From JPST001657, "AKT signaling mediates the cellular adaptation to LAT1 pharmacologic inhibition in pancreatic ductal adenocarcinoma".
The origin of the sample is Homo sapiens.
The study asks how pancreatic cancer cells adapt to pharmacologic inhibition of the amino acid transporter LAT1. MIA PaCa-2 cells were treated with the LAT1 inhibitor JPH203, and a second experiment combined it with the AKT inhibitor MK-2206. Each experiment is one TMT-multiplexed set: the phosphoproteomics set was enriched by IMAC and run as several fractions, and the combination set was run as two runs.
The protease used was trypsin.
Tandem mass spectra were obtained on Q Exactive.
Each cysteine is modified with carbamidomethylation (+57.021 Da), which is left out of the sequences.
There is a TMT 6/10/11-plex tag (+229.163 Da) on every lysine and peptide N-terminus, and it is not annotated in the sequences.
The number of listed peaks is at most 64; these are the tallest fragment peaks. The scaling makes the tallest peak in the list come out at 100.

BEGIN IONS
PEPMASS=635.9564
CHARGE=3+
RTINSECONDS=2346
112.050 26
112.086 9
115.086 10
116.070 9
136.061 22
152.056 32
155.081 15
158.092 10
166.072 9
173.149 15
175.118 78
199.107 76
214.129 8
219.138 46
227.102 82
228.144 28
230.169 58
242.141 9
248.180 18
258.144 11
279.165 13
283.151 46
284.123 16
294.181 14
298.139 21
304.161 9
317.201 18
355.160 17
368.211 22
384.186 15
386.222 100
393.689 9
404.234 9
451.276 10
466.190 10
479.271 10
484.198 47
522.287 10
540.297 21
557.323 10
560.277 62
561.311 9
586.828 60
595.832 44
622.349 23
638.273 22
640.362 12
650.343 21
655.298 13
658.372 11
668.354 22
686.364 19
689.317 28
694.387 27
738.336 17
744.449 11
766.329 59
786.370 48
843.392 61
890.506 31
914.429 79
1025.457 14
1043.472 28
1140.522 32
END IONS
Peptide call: SS[Phospho]PGQPEAGPEGAQER (prob. 0.98)
Precursor error: +0.3 ppm | Bond coverage: 12 of 15 | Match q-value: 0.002 | Organism: Homo sapiens | Stretches of unproven order: P3-G4, G12-Q14
Interpreted peaks: 112.086 = Imm-R-NH3, 155.081 = int(PG), 158.092 = y1-NH3, 175.118 = y1, 199.107 = int(PE-CO), 227.102 = int(PE), 230.169 = intact tag, 284.123 = int(GPE), 298.139 = int(PEA), 304.161 = y2, 317.201 = b1, 355.160 = int(QPE), 386.222 = b2-H3PO4, 393.689 = y7++, 466.190 = b2-H2O, 484.198 = b2, 540.297 = b4-H3PO4, 560.277 = y5, 638.273 = b4, 668.354 = b5-H3PO4, 689.317 = y6, 738.336 = a5, 766.329 = b5, 786.370 = y7, 843.392 = y8, 914.429 = y9, 1025.457 = y10-H2O, 1043.472 = y10, 1140.522 = y11